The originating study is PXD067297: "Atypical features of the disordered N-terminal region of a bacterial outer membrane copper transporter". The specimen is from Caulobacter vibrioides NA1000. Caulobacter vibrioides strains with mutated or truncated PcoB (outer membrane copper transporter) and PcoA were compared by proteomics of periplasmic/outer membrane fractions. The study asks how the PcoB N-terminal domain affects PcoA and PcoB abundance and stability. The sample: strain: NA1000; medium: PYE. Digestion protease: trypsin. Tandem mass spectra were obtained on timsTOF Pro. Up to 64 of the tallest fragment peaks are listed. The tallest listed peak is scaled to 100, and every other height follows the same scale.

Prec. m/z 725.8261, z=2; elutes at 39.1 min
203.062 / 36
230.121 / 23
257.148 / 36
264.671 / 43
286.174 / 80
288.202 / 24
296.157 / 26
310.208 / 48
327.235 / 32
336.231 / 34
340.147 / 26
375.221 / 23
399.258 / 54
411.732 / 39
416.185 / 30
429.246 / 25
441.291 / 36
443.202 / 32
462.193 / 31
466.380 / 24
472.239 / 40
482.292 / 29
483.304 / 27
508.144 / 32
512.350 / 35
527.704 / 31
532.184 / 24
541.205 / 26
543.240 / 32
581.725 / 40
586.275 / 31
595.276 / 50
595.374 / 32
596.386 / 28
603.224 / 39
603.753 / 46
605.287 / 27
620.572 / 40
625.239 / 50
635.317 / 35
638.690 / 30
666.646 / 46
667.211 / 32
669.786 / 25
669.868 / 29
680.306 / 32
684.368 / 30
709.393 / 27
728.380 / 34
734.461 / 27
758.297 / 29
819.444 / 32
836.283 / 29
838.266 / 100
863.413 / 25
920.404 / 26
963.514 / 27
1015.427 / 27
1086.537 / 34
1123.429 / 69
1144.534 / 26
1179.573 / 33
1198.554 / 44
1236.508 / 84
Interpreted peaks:
- b3-H2O, 310.208
- b4, 399.258
- b5-H2O, 482.292
- b6-H2O, 595.374
- y8, 838.266
- y11, 1123.429
- b11, 1144.534
- y12, 1236.508
Top hit: LTLATLGDTGYSSN, carrying a potassium ion in place of a proton (+37.956 Da) at an undetermined site, probability 0.40; else anything else, probability 0.60
Observed mass: 1449.638 Da